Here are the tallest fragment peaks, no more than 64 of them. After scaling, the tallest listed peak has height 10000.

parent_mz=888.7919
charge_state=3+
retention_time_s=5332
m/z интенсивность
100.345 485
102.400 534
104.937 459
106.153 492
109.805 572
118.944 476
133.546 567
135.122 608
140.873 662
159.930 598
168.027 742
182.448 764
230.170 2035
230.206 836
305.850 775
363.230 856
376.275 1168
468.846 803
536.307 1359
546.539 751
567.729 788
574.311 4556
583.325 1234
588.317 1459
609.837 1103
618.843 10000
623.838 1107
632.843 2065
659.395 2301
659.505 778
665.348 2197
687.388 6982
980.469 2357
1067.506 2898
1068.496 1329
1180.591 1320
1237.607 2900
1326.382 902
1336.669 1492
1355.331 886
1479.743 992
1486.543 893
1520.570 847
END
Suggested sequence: (tmt)-ETNIPPGTM(ox)AAVGLSWEEC(cam)K(tmt) (prob. 0.65) or (tmt)-ETNIPP(ox)GTMAAVGLSWEEC(cam)K(tmt) (prob. 0.20)
The peaks do not settle the modification site.
Taxon: Felis catus | Measured neutral mass: 2663.354 Da
Matched peaks, assuming the first: 230.170 cleaved tag; 376.275 y1; 536.307 y2; 574.311 b3; 659.395 a4; 665.348 y3; 687.388 b4; 980.469 y5; 1067.506 y6; 1180.591 y7; 1237.607 y8; 1336.669 y9

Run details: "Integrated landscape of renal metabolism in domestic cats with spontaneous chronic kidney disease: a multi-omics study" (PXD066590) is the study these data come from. Sample origin: Felis catus. Sample details: material: kidney medulla. The digestion used trypsin. MS used: Orbitrap Fusion Lumos.